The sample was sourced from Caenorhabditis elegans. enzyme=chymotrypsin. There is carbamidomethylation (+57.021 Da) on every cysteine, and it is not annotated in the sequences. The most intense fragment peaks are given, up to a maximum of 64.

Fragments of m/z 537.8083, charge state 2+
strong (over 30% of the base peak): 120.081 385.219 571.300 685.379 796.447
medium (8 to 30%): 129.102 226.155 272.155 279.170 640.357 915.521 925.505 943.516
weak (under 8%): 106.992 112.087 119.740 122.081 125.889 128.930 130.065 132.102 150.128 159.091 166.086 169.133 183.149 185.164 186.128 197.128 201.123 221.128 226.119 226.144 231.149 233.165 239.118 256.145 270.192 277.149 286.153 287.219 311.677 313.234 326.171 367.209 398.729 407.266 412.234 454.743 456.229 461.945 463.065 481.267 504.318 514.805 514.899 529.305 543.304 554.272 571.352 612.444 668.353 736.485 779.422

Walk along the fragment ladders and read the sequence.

The neutral mass of the precursor (m/z 537.8083, 2+) is 1073.602 Da.

From a start of water plus a proton (19.018), the y ions read from the C-terminal end:
y1 132.102: +113.084 = L/I
y2 279.170: +147.068 = F
y3 407.266: +128.096 = K
y4 504.318: +97.052 = P
What is left from the last y ion to MH+: 570.29 = a stretch that the mass alone does not identify

b ladder (N-terminus first), start = proton (1.007):
b2 270.192: +269.185 = tentatively L/I + R, order unknown
b3 385.219: +115.027 = D
b4 571.300: +186.081 = W
b5 668.353: +97.053 = P
b6 796.447: +128.094 = K
b7 943.516: +147.069 = F
Interval from the last b ion to the full peptide (MH+ less H2O): 113.08 = L/I

Combined: {269.185}DWPKFL. These steps give only the mass of each gap. Mass does not tell L from I, so L stands for either.

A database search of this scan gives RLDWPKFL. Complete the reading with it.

269.185: RL, 269.185 by calculation
Whole peptide: calculated 1073.602 Da, measured 1073.602.

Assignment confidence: 99%
Fragment annotation: [(132.10, "y1"), (279.17, "y2"), (407.27, "y3"), (504.32, "y4"), (270.19, "b2"), (385.22, "b3"), (571.30, "b4"), (286.15, "b4++"), (668.35, "b5"), (796.45, "b6"), (398.73, "b6++"), (943.52, "b7"), (367.21, "b3-H2O"), (554.27, "b4-NH3"), (277.15, "b4-H2O++"), (779.42, "b6-NH3"), (925.51, "b7-H2O"), (543.30, "a4"), (640.36, "a5"), (915.52, "a7"), (226.16, "internal PK"), (412.23, "internal WPK"), (112.09, "R-NH3 immonium"), (120.08, "F immonium"), (159.09, "W immonium")]